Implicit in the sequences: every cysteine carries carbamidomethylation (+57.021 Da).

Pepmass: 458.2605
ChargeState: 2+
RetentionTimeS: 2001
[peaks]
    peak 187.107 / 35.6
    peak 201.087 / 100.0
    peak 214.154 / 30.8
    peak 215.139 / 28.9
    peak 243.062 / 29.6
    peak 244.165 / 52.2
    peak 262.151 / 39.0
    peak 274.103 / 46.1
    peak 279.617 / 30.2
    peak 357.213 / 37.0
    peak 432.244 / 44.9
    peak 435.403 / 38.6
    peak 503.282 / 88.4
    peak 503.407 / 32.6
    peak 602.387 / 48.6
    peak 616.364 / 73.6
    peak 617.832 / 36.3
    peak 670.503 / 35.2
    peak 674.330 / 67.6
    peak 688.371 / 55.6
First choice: EAVLAGLDK
Estimated probability: 99%
Elemental formula: C40H70N10O14
Theoretical neutral mass: 914.5073 Da
Intensity explained: 36%
Species: Chaetomium thermophilum
Residues whose order the peaks leave open: E1-A2, G6-K9
Labelled peaks: b2 (201.087), y3-H2O (357.213), y4 (432.244), y5 (503.282), y6 (616.364)

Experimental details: organism=Thermochaetoides thermophila. Conditions of this sample: material: purified mitochondrial complex I. Digest: trypsin. Recorded with HCD fragmentation (instrument: Orbitrap Fusion Lumos).